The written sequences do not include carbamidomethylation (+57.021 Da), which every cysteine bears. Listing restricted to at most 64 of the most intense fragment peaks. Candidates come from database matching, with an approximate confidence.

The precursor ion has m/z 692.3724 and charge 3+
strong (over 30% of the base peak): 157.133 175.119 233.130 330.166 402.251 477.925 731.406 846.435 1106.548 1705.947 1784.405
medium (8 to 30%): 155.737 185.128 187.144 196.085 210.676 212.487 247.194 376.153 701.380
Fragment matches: y1 +R 175.12, y3 +QV 402.25, y6 +TLD 731.41, y7 +D 846.44, y9 +PY 1106.55, b2 +AL 185.13, a2 157.13, internal LSE 330.17, internal PYD 376.15
Potential peptides:
#1 ALSEIAGITLPYDTLDQVR, high
Theoretical neutral mass: 2074.0946 Da | Precursor error: +0.4 ppm | Backbone bonds with an ion: 6 of 18 | Residues whose order the peaks leave open: A1-L2, S3-L10, P11-Y12, T14-D16, Q17-V18

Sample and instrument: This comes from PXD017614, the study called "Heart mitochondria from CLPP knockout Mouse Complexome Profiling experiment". In terms of species, the sample is from Mus musculus. Conditions of this sample: material: heart mitochondria; extract: digitonin, BN-PAGE gel slices. Protein cleavage by trypsin. Acquisition instrument: Q Exactive. Peaks come from MaxQuant's processed lists, in which most multiply charged fragments are given as 1+.